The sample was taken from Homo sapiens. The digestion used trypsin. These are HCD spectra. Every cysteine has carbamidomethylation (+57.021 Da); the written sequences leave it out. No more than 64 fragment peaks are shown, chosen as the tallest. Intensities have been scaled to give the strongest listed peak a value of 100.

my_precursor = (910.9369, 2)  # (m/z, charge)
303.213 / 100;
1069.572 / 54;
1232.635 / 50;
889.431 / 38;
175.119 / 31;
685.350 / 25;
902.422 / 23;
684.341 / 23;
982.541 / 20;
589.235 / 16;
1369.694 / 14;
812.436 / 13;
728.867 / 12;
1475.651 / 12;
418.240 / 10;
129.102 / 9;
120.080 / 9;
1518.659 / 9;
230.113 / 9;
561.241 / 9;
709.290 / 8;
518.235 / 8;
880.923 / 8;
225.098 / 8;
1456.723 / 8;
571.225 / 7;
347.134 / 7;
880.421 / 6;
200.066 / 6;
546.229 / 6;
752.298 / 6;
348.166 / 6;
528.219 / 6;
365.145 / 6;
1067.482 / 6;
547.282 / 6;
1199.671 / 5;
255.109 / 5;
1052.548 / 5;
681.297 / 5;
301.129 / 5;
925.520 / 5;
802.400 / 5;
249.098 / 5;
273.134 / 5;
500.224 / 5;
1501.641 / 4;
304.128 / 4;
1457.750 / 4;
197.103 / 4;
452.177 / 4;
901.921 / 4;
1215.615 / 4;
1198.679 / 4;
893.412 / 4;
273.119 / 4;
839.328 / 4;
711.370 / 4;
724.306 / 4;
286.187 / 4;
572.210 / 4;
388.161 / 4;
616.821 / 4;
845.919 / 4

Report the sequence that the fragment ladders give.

The precursor sits at m/z 910.9369 with charge 2+, so the neutral mass is 1819.859 Da.

For the y series, read from the C-terminus and start from water plus a proton (19.018):
y1 175.119: +156.101 = R
y2 303.213: +128.094 = K
y3 418.240: +115.027 = D
y4 547.282: +129.042 = E
y5 684.341: +137.059 = H
y6 812.436: +128.095 = K
y7 925.520: +113.084 = L/I
y8 982.541: +57.021 = G
y9 1069.572: +87.031 = S
y10 1232.635: +163.063 = Y
y11 1369.694: +137.059 = H
y12 1456.723: +87.029 = S
From the last y ion to the whole peptide (MH+): 364.14 = a gap, not read here

b-ion ladder, read starting at the N-terminus, from a single proton (1.007):
b(n) 365.145: +364.138 = a gap, not read here
b(n) 452.177: +87.032 = S
b(n) 589.235: +137.058 = H
b(n) 752.298: +163.063 = Y
b(n) 839.328: +87.030 = S
b(n) 1518.659: +679.331 = a gap, not read here
Delta (MH+ - H2O - last b): 284.20 = a mass that would fit K + R

From these steps alone: [364.138 Da]SHYSGLKHEDKR. Mass does not tell L from I, so L stands for either.

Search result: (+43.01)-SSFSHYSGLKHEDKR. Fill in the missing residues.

(+43.01)-SSF weighs 364.138, for the gap of 364.138.
Whole peptide: calculated 1819.860 Da, measured 1819.859.

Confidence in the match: 0.99
Fragment matches: 120.080 = imm. F; 175.119 = y1; 197.103 = int(SH-CO); 200.066 = b2-H2O; 225.098 = int(SH); 273.134 = int(HY-CO); 286.187 = y2-NH3; 301.129 = int(HY); 303.213 = y2; 347.134 = b3-H2O; 365.145 = b3; 388.161 = int(SHY); 418.240 = y3; 452.177 = b4; 547.282 = y4; 561.241 = a5; 571.225 = b5-H2O; 589.235 = b5; 616.821 = y10++; 684.341 = y5; 685.350 = y11++; 724.306 = a6; 728.867 = y12++; 752.298 = b6; 802.400 = y13++; 812.436 = y6; 839.328 = b7; 845.919 = y14++; 902.422 = parent-NH3++; 925.520 = y7; 982.541 = y8; 1052.548 = y9-NH3; 1069.572 = y9; 1215.615 = y10-NH3; 1232.635 = y10; 1369.694 = y11; 1456.723 = y12; 1501.641 = b13-NH3; 1518.659 = b13